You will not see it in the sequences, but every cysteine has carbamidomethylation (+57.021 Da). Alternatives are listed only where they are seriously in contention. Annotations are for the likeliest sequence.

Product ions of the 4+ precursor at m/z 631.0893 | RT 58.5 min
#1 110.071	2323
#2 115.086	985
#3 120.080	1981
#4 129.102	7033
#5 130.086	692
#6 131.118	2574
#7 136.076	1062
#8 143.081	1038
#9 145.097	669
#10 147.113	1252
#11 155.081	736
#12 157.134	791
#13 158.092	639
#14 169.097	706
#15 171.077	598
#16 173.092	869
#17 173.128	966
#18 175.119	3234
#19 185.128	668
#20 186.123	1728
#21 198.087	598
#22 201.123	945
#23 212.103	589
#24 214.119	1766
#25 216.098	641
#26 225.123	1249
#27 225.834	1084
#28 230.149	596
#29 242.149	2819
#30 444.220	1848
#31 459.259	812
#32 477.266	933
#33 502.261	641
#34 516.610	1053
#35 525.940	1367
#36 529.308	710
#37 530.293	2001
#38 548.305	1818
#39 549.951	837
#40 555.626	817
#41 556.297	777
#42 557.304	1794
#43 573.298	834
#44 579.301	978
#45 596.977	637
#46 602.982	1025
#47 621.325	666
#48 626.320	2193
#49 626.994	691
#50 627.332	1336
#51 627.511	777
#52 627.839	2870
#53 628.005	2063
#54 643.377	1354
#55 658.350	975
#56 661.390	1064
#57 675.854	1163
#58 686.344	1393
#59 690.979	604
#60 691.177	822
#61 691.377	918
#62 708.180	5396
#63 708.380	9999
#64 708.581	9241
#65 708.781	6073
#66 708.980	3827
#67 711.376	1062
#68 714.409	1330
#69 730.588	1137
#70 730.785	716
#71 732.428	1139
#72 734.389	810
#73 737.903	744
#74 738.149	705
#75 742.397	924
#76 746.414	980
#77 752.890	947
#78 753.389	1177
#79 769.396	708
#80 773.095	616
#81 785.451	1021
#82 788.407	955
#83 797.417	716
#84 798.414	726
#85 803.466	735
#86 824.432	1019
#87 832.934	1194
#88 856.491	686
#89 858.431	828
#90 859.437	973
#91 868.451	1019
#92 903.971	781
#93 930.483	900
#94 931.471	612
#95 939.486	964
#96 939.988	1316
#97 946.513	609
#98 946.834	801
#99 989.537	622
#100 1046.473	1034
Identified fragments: no assignments
Ranking: no reliable match
Measured neutral mass: 2520.328 Da

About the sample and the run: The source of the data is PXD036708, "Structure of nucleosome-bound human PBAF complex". Origin (species): Homo sapiens. Structural study of the recombinant 13-subunit human PBAF chromatin remodeling complex bound to an in vitro acetylated nucleosome in the ADP-BeF3 state. Cross-linking mass spectrometry of the PBAF-nucleosome complex supported cryo-EM model building; the three runs are repeat injections of one cross-linked sample. Sample details: strain: Expi293F; material: purified recombinant PBAF complex bound to acetylated nucleosome; treatment: DSS cross-linking with ADP-BeF3. Cleavage enzyme: trypsin. The fragmentation method was HCD, and the measurements were made on Q Exactive.